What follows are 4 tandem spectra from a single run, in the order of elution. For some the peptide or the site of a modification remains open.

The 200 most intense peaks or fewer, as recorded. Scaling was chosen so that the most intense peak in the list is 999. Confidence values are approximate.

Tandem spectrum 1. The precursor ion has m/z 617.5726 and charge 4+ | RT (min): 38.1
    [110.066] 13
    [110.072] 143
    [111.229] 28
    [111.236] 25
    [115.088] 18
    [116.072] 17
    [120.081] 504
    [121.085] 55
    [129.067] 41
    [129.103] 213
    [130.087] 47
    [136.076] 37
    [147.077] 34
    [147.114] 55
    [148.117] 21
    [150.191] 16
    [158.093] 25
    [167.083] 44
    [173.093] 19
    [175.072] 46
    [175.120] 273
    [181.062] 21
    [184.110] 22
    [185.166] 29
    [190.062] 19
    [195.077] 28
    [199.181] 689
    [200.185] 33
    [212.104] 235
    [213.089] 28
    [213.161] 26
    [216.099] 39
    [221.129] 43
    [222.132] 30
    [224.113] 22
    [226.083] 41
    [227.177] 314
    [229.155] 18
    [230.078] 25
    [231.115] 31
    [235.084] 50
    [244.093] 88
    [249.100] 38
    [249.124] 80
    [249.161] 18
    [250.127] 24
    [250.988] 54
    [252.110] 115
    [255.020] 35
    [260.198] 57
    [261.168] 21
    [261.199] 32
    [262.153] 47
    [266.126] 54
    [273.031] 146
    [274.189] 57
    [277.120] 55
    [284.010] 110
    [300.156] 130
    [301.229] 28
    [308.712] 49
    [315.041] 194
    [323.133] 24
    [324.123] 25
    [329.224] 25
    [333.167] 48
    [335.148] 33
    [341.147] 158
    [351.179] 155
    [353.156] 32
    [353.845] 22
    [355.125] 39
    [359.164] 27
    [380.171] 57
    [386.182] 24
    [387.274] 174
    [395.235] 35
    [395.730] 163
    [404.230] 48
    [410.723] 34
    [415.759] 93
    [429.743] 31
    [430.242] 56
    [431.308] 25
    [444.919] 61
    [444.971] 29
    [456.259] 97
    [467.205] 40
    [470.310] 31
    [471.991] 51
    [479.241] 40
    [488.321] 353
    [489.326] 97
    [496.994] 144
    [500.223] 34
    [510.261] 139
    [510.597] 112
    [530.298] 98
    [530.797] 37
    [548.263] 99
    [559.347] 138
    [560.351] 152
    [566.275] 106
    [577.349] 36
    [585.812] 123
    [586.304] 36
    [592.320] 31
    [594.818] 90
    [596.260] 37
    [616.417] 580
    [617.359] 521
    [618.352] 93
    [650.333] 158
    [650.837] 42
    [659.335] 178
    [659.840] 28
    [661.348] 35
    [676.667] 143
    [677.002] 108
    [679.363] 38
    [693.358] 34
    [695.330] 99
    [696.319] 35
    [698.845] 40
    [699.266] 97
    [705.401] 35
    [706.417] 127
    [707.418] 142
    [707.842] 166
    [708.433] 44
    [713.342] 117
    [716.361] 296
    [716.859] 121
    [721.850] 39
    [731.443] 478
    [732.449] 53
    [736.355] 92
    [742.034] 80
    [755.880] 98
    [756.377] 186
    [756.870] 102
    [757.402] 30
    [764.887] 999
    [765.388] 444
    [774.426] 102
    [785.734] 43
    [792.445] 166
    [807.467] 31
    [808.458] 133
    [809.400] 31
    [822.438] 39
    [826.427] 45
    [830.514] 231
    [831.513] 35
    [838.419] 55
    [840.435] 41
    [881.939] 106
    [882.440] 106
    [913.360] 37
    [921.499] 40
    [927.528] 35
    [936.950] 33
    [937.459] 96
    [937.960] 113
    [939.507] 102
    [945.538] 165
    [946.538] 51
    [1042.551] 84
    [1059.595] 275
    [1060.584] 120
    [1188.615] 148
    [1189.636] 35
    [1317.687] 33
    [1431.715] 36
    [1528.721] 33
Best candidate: ILVNHQSFPNEENDVDKIKLD (prob. 99%)
Precursor error: +9.0 ppm | Intensity explained: 59% | Bonds covered: 15 of 20 | Residues whose order the peaks leave open: V3-N4, I18-D21
Interpreted peaks: 488.321: y4, 308.712: y5++, 731.443: y6, 830.514: y7, 415.759: y7++, 945.538: y8, 1059.595: y9, 530.298: y9++, 1188.615: y10, 594.818: y10++, 1317.687: y11, 659.335: y11++, 1431.715: y12, 716.361: y12++, 764.887: y13++, 510.261: y13+++, 838.419: y14++, 881.939: y15++, 676.667: y17+++, 227.177: b2, 577.349: b5, 705.401: b6, 792.445: b7, 939.507: b8, 470.310: y4-H2O, 927.528: y8-H2O, 1042.551: y9-NH3, 585.812: y10-H2O++, 586.304: y10-NH3++, 650.333: y11-H2O++, 707.842: y12-NH3++, 755.880: y13-H2O++, 756.377: y13-NH3++, 936.950: y16-H2O++, 937.459: y16-NH3++, 559.347: b5-H2O, 774.426: b7-H2O, 921.499: b8-H2O, 199.181: a2, 184.110: internal-PN-CO, 185.166: internal-LV-CO, 212.104: internal-PN, 213.161: internal-LV, 216.099: internal-QS, 226.083: internal-NE-H2O, 230.078: internal-ND, 244.093: internal-NE, 252.110: internal-NH, 266.126: internal-HQ, 341.147: internal-PNE, 351.179: internal-VNH, 380.171: internal-NHQ, 467.205: internal-NHQS, 479.241: internal-VNHQ, 699.266: internal-PNEEND, 110.072: imm. H, 120.081: imm. F, 121.085: imm. F 13C, 200.185: a2 13C, 489.326: y4 13C, 510.597: y13+++ 13C, 530.797: y9++ 13C, 650.837: y11-H2O++ 13C, 659.840: y11++ 13C, 677.002: y17+++ 13C, 716.859: y12++ 13C, 732.449: y6 13C, 765.388: y13++ 13C, 831.513: y7 13C, 882.440: y15++ 13C, 937.960: y16-NH3++ 13C, 946.538: y8 13C

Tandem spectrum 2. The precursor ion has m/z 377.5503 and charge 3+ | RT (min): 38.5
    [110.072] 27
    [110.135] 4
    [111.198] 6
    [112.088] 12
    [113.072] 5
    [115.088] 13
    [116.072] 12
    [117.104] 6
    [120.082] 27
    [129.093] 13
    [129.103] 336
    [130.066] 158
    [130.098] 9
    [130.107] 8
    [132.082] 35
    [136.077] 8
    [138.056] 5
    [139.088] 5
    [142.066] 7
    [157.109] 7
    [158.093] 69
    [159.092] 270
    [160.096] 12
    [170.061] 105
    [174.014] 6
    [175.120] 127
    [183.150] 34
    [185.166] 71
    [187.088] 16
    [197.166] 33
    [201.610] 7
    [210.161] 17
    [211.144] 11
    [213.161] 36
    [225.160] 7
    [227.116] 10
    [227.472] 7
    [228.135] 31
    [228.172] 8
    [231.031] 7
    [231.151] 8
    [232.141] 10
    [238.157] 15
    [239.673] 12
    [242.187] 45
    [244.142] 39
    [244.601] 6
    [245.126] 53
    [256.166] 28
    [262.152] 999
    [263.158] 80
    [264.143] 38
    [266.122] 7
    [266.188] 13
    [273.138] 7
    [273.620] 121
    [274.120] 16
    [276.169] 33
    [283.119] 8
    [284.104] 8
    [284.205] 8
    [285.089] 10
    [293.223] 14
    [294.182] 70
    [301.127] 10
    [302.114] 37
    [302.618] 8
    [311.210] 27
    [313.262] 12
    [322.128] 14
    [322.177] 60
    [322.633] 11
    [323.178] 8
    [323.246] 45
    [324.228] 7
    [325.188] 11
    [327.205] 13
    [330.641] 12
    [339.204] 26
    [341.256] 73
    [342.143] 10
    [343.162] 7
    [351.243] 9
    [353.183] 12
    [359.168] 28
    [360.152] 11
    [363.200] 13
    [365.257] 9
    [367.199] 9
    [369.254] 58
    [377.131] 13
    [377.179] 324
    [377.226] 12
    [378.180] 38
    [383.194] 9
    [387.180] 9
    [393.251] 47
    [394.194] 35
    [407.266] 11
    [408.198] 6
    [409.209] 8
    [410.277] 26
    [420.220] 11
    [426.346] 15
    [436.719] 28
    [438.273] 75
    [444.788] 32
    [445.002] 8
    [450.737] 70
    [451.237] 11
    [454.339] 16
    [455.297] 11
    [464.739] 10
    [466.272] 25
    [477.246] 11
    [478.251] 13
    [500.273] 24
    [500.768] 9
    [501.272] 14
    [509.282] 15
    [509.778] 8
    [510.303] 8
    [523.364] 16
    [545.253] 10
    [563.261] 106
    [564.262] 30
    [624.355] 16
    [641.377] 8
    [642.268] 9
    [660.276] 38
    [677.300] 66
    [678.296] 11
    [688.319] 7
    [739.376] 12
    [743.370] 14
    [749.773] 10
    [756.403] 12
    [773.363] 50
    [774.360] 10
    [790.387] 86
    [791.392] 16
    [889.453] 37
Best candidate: LKVLNWDSR (prob. 99%)
Precursor error: +4.1 ppm | Intensity explained: 53% | Bonds covered: 7 of 8 | Residues whose order the peaks leave open: W6-D7
Interpreted peaks: 175.120: y1, 262.152: y2, 563.261: y4, 677.300: y5, 790.387: y6, 889.453: y7, 509.282: y8++, 242.187: b2, 341.256: b3, 454.339: b4, 157.109: y1-H2O, 158.093: y1-NH3, 244.142: y2-H2O, 245.126: y2-NH3, 359.168: y3-H2O, 360.152: y3-NH3, 545.253: y4-H2O, 273.620: y4-NH3++, 660.276: y5-NH3, 330.641: y5-NH3++, 773.363: y6-NH3, 387.180: y6-NH3++, 436.719: y7-NH3++, 500.273: y8-H2O++, 500.768: y8-NH3++, 225.160: b2-NH3, 323.246: b3-H2O, 324.228: b3-NH3, 313.262: a3, 426.346: a4, 185.166: internal-VL-CO, 213.161: internal-VL, 228.135: internal-LN, 228.172: internal-KV, 274.120: internal-WD-CO, 302.114: internal-WD, 327.205: internal-VLN, 455.297: internal-KVLN, 112.088: imm. R-NH3, 159.092: imm. W, 160.096: imm. W 13C, 263.158: y2 13C, 564.262: y4 13C, 774.360: y6-NH3 13C, 791.392: y6 13C

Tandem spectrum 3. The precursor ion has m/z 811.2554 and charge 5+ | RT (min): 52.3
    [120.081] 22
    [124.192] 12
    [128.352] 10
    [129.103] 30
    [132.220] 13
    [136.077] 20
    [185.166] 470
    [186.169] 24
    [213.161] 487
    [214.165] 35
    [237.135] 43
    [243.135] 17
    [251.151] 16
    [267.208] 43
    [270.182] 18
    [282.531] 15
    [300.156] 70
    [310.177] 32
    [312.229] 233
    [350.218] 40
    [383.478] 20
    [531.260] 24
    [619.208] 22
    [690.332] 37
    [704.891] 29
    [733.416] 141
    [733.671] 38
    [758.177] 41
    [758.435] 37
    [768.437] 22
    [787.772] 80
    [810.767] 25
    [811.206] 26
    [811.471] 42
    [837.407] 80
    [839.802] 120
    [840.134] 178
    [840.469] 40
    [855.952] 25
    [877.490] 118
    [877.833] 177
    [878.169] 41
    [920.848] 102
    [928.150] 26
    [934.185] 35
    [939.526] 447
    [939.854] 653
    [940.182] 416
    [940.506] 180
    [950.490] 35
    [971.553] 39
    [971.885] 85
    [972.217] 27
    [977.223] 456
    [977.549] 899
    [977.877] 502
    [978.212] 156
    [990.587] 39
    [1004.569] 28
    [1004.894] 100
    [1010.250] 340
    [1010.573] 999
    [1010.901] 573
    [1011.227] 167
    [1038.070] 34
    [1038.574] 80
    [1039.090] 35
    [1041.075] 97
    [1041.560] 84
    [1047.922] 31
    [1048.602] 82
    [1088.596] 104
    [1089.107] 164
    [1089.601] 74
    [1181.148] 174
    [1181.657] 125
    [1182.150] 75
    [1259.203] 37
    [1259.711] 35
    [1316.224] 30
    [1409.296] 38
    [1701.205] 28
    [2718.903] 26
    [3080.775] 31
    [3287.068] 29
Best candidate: REHLFKVLVIGELGVGKTSIIKRYVHQLFSQHYR with an M+1 precursor (prob. 75%) / REHLFKVLVIGELGVGKTSIIKRYVHQ[Deamidated]LFSQHYR (prob. 10%) / R[Deamidated]EHLFKVLVIGELGVGKTSIIKRYVHQLFSQHYR (prob. 5%)
Interpreted peaks (first sequence): 690.332: y5, 837.407: y6, 950.490: y7, 1038.070: y16++, 1088.596: y17++, 1181.148: y19++, 787.772: y19+++, 1259.203: y21++, 839.802: y21+++, 877.490: y22+++, 939.526: y24+++, 977.223: y25+++, 1010.250: y26+++, 1047.922: y27+++, 531.260: y8-NH3++, 270.182: internal-VIG, 300.156: internal-IGE, 312.229: internal-VLV, 120.081: imm. F, 136.077: imm. Y, 840.134: y21+++ 13C, 840.469: y21+++ 13C2, 939.854: y24+++ 13C, 940.182: y24+++ 13C2, 1038.574: y16++ 13C, 1089.107: y17++ 13C, 1089.601: y17++ 13C2, 1181.657: y19++ 13C, 1182.150: y19++ 13C2, 1259.711: y21++ 13C

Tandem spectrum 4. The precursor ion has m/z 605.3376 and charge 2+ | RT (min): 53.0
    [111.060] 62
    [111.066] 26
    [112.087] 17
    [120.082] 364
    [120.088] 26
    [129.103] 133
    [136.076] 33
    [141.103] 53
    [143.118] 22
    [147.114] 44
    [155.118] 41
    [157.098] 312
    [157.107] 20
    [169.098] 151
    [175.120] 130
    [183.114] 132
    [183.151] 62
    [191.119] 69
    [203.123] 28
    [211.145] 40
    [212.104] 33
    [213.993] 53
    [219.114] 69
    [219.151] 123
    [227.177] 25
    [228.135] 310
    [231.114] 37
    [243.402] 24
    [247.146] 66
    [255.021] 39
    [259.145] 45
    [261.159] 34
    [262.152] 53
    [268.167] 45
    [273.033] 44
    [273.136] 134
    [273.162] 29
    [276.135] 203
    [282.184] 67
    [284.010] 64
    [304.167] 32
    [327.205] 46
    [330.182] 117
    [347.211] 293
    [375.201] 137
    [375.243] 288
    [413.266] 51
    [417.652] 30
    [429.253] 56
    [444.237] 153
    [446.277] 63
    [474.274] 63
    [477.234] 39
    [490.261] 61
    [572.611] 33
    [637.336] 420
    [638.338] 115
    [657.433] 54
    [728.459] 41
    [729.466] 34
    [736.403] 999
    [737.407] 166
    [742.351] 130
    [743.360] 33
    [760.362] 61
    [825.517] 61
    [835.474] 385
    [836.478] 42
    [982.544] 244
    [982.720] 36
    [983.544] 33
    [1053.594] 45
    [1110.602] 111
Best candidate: VGAFVVFDISR (prob. 99%)
Precursor error: +4.4 ppm | Intensity explained: 64% | Bonds covered: 9 of 10 | Residues whose order the peaks leave open: D8-I9
Interpreted peaks: 175.120: y1, 262.152: y2, 490.261: y4, 637.336: y5, 736.403: y6, 835.474: y7, 982.544: y8, 1110.602: y10, 157.098: b2, 228.135: b3, 375.201: b4, 474.274: b5, 129.103: a2, 347.211: a4, 446.277: a5, 191.119: internal-AF-CO, 219.114: internal-AF, 219.151: internal-FV-CO, 247.146: internal-FV, 276.135: internal-GAF, 112.087: imm. R-NH3, 120.082: imm. F, 638.338: y5 13C, 737.407: y6 13C, 836.478: y7 13C, 983.544: y8 13C

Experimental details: Origin (species): Homo sapiens. The fragments were produced by HCD.